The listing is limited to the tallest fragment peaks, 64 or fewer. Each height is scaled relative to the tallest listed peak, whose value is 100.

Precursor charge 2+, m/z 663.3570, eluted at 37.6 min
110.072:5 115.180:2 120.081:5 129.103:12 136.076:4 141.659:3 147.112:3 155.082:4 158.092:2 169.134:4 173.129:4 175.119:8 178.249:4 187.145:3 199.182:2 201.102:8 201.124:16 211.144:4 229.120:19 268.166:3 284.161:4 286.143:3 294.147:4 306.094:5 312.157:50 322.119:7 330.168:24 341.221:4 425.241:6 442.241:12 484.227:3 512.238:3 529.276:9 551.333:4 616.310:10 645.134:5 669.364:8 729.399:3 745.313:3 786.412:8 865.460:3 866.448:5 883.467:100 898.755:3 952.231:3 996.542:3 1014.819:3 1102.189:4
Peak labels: 155.082: internal PG | 158.092: y1-NH3 | 175.119: y1 | 201.124: a2 | 211.144: internal IP | 229.120: b2 | 268.166: internal IPG | 312.157: b3-H2O | 330.168: b3 | 425.241: b4-H2O | 442.241: y8^2 | 512.238: y4-NH3 | 529.276: y4 | 616.310: y5 | 729.399: y6 | 786.412: y7 | 865.460: y8-H2O | 866.448: y8-NH3 | 883.467: y8 | 996.542: y9
Rank 1: DLTIPGLSPAE[Carbamidomethyl]R 0.70; else something unlisted 0.30

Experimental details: Organism of origin: Homo sapiens. The study maps post-translational modification sites of the transcriptional repressor BCL6 and identifies its interacting proteins. BCL6 immunocomplexes were separated by gel, and the BCL6 band was excised and analysed by mass spectrometry. BCL6 immunoprecipitation, gel band excision, in-gel trypsin digestion; LC-MS/MS on Orbitrap Fusion Lumos. Sample details: material: BCL6 immunocomplex gel band; extract: BCL6 immunoprecipitation, in-gel trypsin digest; treatment: bait: BCL6. The digest was prepared with trypsin. Spectra were acquired by HCD fragmentation; the instrument was Orbitrap Fusion Lumos.